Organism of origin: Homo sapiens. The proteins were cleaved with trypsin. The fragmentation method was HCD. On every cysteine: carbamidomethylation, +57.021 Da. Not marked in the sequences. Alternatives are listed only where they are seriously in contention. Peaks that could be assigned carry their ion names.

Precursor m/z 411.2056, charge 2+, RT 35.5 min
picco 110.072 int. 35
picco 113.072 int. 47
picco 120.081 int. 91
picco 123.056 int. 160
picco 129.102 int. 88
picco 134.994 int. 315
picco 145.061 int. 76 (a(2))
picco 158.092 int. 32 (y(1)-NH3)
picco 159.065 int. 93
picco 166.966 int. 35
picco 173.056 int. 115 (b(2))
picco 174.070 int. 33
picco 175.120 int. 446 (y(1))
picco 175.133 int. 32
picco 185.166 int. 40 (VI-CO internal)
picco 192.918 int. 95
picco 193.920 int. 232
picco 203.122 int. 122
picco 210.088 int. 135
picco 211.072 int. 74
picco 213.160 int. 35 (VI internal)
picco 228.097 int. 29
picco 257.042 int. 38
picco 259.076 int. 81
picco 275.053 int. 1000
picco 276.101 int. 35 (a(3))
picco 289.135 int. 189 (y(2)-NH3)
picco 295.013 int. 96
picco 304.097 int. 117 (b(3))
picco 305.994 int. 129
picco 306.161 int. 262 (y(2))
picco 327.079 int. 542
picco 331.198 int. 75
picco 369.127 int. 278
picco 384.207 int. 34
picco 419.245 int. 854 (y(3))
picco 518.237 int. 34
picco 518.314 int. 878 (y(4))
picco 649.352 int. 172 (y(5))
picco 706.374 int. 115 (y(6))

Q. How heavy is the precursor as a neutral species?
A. 820.397 Da, which is the difference m/z − 1.00728 multiplied by 2.

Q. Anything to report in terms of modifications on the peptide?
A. Yes, deamidation on N1.

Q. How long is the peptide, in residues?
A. Length: 7 residues.

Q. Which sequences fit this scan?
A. N(+0.98)GMVIMR (near certain)

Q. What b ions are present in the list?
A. b2 and b3.

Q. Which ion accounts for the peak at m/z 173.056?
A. It is b(2) at m/z 173.056: the first 2 residues (NG), charge 1+.